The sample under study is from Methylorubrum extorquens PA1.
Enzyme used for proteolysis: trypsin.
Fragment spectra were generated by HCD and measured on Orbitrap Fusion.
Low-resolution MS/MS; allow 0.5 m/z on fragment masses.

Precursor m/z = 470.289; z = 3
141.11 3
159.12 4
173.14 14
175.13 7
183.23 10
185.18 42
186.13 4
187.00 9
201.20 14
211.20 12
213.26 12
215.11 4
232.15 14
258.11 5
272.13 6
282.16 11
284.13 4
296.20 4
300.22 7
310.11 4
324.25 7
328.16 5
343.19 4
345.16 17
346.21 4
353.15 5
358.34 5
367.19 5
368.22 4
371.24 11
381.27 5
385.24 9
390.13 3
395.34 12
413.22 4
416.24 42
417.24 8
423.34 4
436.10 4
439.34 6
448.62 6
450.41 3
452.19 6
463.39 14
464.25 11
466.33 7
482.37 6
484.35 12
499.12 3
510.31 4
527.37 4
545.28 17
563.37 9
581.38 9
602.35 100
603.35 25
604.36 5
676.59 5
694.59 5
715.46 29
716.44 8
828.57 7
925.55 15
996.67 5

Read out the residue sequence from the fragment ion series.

Given a precursor m/z of 470.289 and a charge of 3+, the neutral mass equals 1407.845 Da.

y series read C-terminus first; origin at water plus a proton (19.018):
y1 175.13: +156.11 = R
y2 232.15: +57.02 = G
y3 345.16: +113.01 = L/I
y4 416.24: +71.08 = A
y5 545.28: +129.04 = E
y6 602.35: +57.07 = G
y7 715.46: +113.11 = L/I
y8 828.57: +113.11 = L/I
y9 925.55: +96.98 = P
y10 996.67: +71.12 = A
Intact peptide (MH+) less the final y ion: 412.18 = residues not identified by this step

The b series goes from the N-terminus, and its starting value is a proton (1.007):
b2 213.26: +212.25 = maybe D + P, or L/I + V; order not shown
b3 300.22: +86.96 = S
b4 413.22: +113.00 = L/I
b5 484.35: +71.13 = A
b6 581.38: +97.03 = P
b7 694.59: +113.21 = L/I

Result: (212.25 Da)SLAPLLGEALGR, incomplete where a mass is shown. Any L could be I.

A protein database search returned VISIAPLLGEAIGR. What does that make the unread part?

212.25 = VI (calculated 212.152)
The whole peptide comes to 1407.845 Da, against 1407.845 measured.

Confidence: 0.99
Fragment assignments: y1 (175.13), y2 (232.15), y3 (345.16), y3(2+) (173.14), y4 (416.24), y5 (545.28), y6 (602.35), y7 (715.46), y7(2+) (358.34), y8 (828.57), y9 (925.55), y9(2+) (463.39), y10 (996.67), b2 (213.26), b3 (300.22), b4 (413.22), b5 (484.35), b6 (581.38), b7 (694.59), y2-17 (215.11), y3-17 (328.16), y5-18 (527.37), b3-18 (282.16), b5-18 (466.33), b6-18 (563.37), a2 (185.18), a3 (272.13), b8-18(2+) or b4-18 (395.34), y4 M+1 (417.24), y6 M+1 (603.35), y7 M+1 (716.44)